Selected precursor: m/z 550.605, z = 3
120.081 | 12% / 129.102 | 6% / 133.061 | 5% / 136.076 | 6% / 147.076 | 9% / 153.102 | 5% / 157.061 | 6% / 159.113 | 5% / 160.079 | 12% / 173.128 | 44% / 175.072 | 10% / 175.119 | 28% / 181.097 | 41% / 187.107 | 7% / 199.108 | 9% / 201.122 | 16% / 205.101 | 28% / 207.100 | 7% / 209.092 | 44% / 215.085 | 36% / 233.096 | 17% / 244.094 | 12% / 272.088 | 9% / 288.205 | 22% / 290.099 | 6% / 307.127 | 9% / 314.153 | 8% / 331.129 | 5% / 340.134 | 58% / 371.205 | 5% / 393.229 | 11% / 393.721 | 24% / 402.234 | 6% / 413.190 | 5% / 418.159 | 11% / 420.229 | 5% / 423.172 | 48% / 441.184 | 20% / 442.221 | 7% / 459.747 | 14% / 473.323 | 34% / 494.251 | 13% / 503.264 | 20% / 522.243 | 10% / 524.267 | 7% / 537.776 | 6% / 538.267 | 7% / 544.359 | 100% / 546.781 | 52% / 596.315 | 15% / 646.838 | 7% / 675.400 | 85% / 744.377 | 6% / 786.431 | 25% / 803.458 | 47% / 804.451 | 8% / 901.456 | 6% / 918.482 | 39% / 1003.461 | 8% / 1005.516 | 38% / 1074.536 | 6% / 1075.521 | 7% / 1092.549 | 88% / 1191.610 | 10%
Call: EPMTVSSDQMAK[Carbamidomethyl]LR (strong)
PTMs: carbamidomethylation on K12; Molecular formula: C67H116N20O24S2; Theoretical neutral mass: 1648.7913 Da; Species: Mus musculus; Measured neutral mass: 1648.793 Da; Order not fixed by the main ion series: E1-M3
Marked peaks:
120.081 | 12% ? / 129.102 | 6% ? / 133.061 | 5% ? / 136.076 | 6% ? / 147.076 | 9% internal SS-CO / 153.102 | 5% ? / 157.061 | 6% internal SS-H2O / 159.113 | 5% internal VS-CO / 160.079 | 12% ? / 173.128 | 44% ? / 175.072 | 10% internal SS / 175.119 | 28% y1 / 181.097 | 41% ? / 187.107 | 7% internal VS / 199.108 | 9% a2 / 201.122 | 16% ? / 205.101 | 28% internal MT-CO / 207.100 | 7% ? / 209.092 | 44% b2-H2O / 215.085 | 36% internal MT-H2O / 233.096 | 17% internal MT / 244.094 | 12% internal DQ / 272.088 | 9% internal SSD-H2O / 288.205 | 22% y2 / 290.099 | 6% internal SSD / 307.127 | 9% ? / 314.153 | 8% ? / 331.129 | 5% internal SDQ / 340.134 | 58% b3-H2O / 371.205 | 5% ? / 393.229 | 11% ? / 393.721 | 24% y6-NH3^2 / 402.234 | 6% y6^2 / 413.190 | 5% ? / 418.159 | 11% internal SSDQ / 420.229 | 5% ? / 423.172 | 48% ? / 441.184 | 20% b4-H2O / 442.221 | 7% ? / 459.747 | 14% y7^2 / 473.323 | 34% y3 / 494.251 | 13% y8-H2O^2 / 503.264 | 20% y8^2 / 522.243 | 10% ? / 524.267 | 7% ? / 537.776 | 6% y9-H2O^2 / 538.267 | 7% y9-NH3^2 / 544.359 | 100% y4 / 546.781 | 52% y9^2 / 596.315 | 15% y10^2 / 646.838 | 7% y11^2 / 675.400 | 85% y5 / 744.377 | 6% ? / 786.431 | 25% y6-NH3 / 803.458 | 47% y6 / 804.451 | 8% ? / 901.456 | 6% y7-NH3 / 918.482 | 39% y7 / 1003.461 | 8% ? / 1005.516 | 38% y8 / 1074.536 | 6% y9-H2O / 1075.521 | 7% y9-NH3 / 1092.549 | 88% y9 / 1191.610 | 10% y10

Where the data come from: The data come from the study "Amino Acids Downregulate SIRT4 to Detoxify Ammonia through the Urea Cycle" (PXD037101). Sample from Mus musculus. Sample details: material: liver; extract: carbamyl-lysine peptide immunoenrichment. Proteins were cut into peptides with trypsin. Instrument: Orbitrap Fusion Lumos; fragmentation: HCD.